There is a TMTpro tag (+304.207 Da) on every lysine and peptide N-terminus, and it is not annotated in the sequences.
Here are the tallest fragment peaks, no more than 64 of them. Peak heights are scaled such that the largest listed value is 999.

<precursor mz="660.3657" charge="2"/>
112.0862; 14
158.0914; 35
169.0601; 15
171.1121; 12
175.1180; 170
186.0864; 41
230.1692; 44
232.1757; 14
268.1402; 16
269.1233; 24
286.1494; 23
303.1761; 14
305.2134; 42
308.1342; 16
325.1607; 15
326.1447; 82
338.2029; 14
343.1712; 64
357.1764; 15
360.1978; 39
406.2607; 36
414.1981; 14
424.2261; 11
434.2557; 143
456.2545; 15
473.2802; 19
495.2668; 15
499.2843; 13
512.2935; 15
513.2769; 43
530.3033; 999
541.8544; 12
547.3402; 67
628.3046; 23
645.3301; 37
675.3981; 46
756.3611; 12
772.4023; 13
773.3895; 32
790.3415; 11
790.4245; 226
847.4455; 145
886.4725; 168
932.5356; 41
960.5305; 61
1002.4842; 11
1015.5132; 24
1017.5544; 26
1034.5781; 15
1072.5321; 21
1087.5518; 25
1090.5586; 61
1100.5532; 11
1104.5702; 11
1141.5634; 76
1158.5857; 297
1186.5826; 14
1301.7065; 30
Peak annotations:
175.1180 y1
303.1761 y2
360.1978 y3
473.2802 y4
530.3033 y5
645.3301 y6
773.3895 y7
886.4725 y8
434.2557 b1
547.3402 b2
675.3981 b3
790.4245 b4
847.4455 b5
960.5305 b6
1017.5544 b7
158.0914 y1-NH3
286.1494 y2-NH3
343.1712 y3-NH3
456.2545 y4-NH3
513.2769 y5-NH3
628.3046 y6-NH3
756.3611 y7-NH3
406.2607 a1
932.5356 a6
171.1121 int. GI
186.0864 int. GQ
357.1764 int. LQD
414.1981 int. LQDG
112.0862 immonium R-NH3
305.2134 whole tag
Sequence: ELQDGIGQR, probability 99%
PTMs: only the fixed ones
Calculated monoisotopic mass: 1318.7166 Da
Intensity explained: 74%
Cleavages seen: 8 of 8
Protein: Dystrophin (Dmd, P11531)
Protein's organism: Mus musculus

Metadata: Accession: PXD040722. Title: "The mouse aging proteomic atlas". Sample organism: Mus musculus. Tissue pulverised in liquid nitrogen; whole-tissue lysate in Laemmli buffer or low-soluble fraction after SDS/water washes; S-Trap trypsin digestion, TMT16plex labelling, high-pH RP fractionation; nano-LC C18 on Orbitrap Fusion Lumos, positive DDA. The proteins underwent trypsin digestion. The experiment used Orbitrap Fusion Lumos as its mass spectrometer.